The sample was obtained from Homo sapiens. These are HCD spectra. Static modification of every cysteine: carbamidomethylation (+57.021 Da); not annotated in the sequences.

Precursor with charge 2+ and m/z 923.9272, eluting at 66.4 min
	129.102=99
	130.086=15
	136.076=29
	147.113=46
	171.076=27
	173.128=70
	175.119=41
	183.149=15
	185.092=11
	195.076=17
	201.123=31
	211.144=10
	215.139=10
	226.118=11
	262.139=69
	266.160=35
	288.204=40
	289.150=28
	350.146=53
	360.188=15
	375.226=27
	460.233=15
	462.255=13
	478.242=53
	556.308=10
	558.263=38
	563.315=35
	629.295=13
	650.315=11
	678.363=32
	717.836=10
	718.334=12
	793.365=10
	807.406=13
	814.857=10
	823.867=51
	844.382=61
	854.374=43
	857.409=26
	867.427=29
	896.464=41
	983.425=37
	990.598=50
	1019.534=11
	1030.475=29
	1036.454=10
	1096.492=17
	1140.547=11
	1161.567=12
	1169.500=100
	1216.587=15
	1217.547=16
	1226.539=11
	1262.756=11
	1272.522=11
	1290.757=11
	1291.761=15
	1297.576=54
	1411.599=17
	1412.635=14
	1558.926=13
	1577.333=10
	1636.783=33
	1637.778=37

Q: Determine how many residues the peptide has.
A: 15 residues long.

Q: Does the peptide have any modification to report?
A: No, none to report.

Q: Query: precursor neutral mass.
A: By the relation M = (m/z − 1.00728) × 2, M is 1845.840 Da.

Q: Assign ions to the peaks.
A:
- 1169.500: y9
- 129.102: y1-H2O
- 173.128: a2
- 262.139: y2
- 1297.576: y10
- 350.146: internal PDH
- 478.242: internal PDHK
- 823.867: y13²⁺
- 147.113: y1
- 854.374: y7
- 983.425: y8
- 563.315: y5
- 678.363: b6
- 201.123: b2
- 375.226: y3
- 130.086: y1-NH3
- 462.255: y4
- 718.334: y11²⁺ iso1
- 793.365: b13²⁺
- 717.836: y11²⁺
- 814.857: y13-H2O²⁺

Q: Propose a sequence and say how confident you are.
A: SLPDHKWEMCTSIDK
Conf.: almost certain

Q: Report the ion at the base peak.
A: m/z 1169.500 corresponds to y9, i.e. the last 9 residues (WEMCTSIDK), charge 1+.

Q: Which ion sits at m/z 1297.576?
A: The identity of the m/z 1297.576 peak is y10: the last 10 residues (KWEMCTSIDK), charge 1+.